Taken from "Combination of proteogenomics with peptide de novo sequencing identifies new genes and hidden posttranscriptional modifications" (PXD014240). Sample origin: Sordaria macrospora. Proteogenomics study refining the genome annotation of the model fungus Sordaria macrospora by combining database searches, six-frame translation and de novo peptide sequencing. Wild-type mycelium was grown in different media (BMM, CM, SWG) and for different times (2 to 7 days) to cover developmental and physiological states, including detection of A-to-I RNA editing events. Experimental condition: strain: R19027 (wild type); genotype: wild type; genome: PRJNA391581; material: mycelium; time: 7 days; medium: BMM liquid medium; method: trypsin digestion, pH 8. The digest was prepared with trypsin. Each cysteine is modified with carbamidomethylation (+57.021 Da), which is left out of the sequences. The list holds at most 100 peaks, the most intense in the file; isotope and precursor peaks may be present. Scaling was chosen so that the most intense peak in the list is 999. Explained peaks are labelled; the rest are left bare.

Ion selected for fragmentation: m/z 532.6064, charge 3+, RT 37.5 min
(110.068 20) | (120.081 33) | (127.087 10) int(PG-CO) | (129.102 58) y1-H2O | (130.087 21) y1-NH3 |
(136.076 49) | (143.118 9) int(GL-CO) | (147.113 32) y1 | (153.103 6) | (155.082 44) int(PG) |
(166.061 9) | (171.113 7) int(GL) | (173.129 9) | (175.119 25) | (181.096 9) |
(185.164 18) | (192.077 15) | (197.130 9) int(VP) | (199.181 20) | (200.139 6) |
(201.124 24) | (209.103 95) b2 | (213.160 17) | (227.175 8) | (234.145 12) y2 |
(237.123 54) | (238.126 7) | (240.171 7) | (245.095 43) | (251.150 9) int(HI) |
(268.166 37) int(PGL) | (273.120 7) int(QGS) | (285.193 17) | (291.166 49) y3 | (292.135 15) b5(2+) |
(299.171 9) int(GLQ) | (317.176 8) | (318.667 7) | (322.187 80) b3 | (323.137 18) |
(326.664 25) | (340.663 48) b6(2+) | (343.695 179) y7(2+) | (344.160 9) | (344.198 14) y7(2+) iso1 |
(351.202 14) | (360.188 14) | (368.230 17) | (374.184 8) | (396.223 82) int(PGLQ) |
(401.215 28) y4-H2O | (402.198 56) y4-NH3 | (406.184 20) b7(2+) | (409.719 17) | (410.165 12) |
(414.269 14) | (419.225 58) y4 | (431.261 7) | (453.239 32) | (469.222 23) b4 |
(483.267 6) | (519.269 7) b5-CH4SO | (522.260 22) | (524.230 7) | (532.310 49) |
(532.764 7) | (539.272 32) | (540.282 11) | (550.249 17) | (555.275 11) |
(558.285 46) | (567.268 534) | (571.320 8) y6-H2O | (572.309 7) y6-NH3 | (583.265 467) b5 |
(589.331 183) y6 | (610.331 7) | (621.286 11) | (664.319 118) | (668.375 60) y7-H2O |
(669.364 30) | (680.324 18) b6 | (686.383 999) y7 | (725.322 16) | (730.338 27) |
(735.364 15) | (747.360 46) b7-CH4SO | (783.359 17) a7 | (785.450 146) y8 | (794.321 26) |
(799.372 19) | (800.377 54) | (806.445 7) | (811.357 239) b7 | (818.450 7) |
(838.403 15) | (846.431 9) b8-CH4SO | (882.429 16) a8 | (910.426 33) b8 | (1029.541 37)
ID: AHIM[Oxidation]NPMVPGLQGSK
Conf.: 98%
Modified residues: oxidation on M4
Elemental formula: C68H114N20O20S2
Calculated mass: 1594.7960 Da
Mass error: +0.9 ppm
Intensity explained: 65%
Cleavages seen: 12 of 14
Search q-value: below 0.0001
Source protein: Tyrosine--tRNA ligase (SMACR_05150, A0A8S8ZM13)